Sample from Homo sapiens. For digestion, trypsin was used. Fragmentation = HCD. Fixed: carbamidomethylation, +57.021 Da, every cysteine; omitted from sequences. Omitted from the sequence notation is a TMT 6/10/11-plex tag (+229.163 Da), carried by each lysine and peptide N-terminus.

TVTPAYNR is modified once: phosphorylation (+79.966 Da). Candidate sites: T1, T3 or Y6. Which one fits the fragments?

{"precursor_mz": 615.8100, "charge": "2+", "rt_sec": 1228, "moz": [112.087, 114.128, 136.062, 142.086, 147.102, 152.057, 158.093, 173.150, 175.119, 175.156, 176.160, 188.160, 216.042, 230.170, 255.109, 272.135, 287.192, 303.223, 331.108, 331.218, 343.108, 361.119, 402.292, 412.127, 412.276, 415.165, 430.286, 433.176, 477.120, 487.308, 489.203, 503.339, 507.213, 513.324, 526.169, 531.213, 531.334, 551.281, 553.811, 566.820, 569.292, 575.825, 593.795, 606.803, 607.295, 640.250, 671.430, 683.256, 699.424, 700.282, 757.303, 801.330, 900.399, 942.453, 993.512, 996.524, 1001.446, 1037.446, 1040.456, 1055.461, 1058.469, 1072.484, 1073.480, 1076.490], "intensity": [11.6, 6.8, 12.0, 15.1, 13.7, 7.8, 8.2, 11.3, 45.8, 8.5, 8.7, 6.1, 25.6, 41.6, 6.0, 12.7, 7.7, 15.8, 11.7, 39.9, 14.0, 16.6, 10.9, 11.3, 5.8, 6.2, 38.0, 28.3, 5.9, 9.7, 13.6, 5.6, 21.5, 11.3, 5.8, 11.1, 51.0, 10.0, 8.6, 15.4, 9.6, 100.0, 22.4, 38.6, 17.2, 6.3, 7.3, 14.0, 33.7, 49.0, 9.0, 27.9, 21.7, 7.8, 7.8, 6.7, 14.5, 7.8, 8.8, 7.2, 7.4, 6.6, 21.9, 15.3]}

The ions b3+ at 531.334, b5+ at 699.424 and y5+ at 700.282 fit Y6 and not T3. On the basis of b1+ at 331.218, b3+ at 531.334 and y5+ at 700.282, the site that fits is Y6, not T1. The position is Y6, as in TVTPAY(ph)NR.

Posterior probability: 99%
Identified fragments: y1+ at 175.119; y5+ at 700.282; y6+ at 801.330; y7+ at 900.399; b1+ at 331.218; b2+ at 430.286; b3+ at 531.334; b5+ at 699.424; b6+ at 942.453; y1-NH3+ at 158.093; y2-NH3+ at 272.135; y5-NH3+ at 683.256; b2-H2O+ at 412.276; b3-H2O+ at 513.324; a1+ at 303.223; a2+ at 402.292; a3+ at 503.339; a5+ at 671.430; precursor-H3PO4++ at 566.820; precursor-H2O++ at 606.803; precursor-NH3++ at 607.295; internal-PAY(ph) at 412.127; internal-PAY(ph)N at 526.169; imm(R-NH3) at 112.087; imm(Y(ph)) at 216.042; whole tag at 230.170